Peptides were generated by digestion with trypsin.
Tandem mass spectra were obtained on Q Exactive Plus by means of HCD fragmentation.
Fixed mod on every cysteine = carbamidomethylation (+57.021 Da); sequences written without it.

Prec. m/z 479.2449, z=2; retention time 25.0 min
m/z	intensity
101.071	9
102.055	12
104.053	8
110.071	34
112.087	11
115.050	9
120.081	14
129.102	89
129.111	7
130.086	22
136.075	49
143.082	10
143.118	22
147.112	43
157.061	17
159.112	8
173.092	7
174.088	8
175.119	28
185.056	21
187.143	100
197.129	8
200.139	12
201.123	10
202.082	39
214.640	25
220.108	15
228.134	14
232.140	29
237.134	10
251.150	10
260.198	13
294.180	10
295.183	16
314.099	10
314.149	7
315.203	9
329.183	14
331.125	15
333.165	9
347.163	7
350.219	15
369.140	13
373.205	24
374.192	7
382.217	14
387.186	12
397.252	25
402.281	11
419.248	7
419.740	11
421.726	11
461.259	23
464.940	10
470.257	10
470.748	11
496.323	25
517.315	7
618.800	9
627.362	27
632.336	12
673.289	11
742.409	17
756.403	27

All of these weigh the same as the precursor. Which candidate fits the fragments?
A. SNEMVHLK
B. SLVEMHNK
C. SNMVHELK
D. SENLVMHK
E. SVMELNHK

A, that is, SNEMVHLK. Tally of matched b and y ions: 8 for A, 2 for B, 4 for C, 3 for D and 1 for E.

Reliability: confident
Fragment assignments: 147.112 is y1 | 260.198 is y2 | 397.252 is y3 | 496.323 is y4 | 627.362 is y5 | 756.403 is y6 | 202.082 is b2 | 331.125 is b3 | 129.102 is y1-18 | 130.086 is y1-17 | 185.056 is b2-17 | 314.099 is b3-17 | 174.088 is a2 | 350.219 is internal-VHL | 102.055 is Imm-E | 104.053 is Imm-M | 110.071 is Imm-H